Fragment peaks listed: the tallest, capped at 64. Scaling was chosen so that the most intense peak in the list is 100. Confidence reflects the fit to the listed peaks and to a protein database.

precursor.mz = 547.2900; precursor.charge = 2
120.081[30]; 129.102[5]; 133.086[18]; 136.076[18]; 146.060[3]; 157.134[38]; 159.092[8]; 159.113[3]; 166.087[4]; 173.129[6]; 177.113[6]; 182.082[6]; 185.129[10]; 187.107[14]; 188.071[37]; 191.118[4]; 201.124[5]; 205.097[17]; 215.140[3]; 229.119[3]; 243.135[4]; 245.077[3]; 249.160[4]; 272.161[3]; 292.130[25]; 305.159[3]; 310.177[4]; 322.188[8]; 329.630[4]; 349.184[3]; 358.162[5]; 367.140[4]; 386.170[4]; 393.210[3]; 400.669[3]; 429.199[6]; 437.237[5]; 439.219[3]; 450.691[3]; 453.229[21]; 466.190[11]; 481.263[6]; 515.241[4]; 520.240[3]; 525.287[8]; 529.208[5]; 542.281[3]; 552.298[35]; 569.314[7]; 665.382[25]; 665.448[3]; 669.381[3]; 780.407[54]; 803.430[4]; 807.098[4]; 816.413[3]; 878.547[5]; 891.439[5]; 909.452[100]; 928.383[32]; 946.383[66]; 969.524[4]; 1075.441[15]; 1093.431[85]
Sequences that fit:
  ALEDLVMRF 99%
Molecular formula: C49H80N12O14S
Calculated mass: 1092.5638 Da
Precursor error: +1.5 ppm
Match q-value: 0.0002
Protein: 1-phosphatidylinositol 4,5-bisphosphate phosphodiesterase epsilon-1 (PLCE1, Q9P212)
Protein's organism: Homo sapiens
Residues whose order the peaks leave open: A1-L2
Explained peaks:
120.08: imm F
157.13: a2
166.09: y1
185.13: b2
201.12: int(DL-CO)
215.14: int(LE-CO)
229.12: int(DL)
243.14: int(LE)
245.08: int(ED)
305.16: y2-NH3
322.19: y2
358.16: int(LED)
429.20: b4
453.23: y3
542.28: b5
552.30: y4
665.38: y5
780.41: y6
891.44: y7-H2O
909.45: y7

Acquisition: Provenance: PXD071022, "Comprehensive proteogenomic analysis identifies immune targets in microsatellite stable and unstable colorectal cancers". Species sampled: Homo sapiens. Recorded for this sample: material: primary tumor tissue (colon); clinical group: gastrointestinal stromal tumor; extract: HLA class I peptides (W6/32 immunoprecipitation). The peptides were not produced by a protease digestion step. Mass spectrometer: Orbitrap Ascend.